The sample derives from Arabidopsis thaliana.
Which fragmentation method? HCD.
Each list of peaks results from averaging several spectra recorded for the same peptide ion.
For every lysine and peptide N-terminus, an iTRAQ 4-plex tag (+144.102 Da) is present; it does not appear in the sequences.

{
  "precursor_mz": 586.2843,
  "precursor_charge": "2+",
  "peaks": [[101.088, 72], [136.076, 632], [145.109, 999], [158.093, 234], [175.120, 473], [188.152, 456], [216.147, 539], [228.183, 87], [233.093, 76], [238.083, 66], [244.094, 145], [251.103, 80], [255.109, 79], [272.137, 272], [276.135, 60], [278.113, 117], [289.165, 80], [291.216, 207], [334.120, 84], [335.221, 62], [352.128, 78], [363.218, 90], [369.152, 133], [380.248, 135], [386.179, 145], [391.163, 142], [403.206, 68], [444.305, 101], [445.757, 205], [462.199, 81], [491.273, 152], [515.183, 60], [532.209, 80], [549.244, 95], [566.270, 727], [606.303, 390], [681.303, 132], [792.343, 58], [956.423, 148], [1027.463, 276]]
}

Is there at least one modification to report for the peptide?
None.

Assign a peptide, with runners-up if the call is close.
AFQDYNNR
Confidence: 99%
Alternatives: none close

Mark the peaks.
y1	175.120
y2	289.165
y3	403.206
y4	566.270
y5	681.303
y7	956.423
b1	216.147
b2	363.218
b3	491.273
b4	606.303
y1-NH3	158.093
y2-NH3	272.137
y3-NH3	386.179
y4-NH3	549.244
a1	188.152
a2	335.221
internal QD	244.094
internal FQ	276.135
internal YN	278.113
internal FQD	391.163
imm(Y)	136.076
cleaved tag	145.109

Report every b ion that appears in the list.
b1, b2, b3 and b4.

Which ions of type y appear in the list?
y1, y2, y3, y4, y5 and y7.

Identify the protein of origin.
Protein HIGH CHLOROPHYLL FLUORESCENCE PHENOTYPE 173, chloroplastic (HCF173, Q8W4D6), residues 259 to 266.

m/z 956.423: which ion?
The peak at m/z 956.423 is assigned to y7, which represents the last 7 residues (FQDYNNR), charge 1+.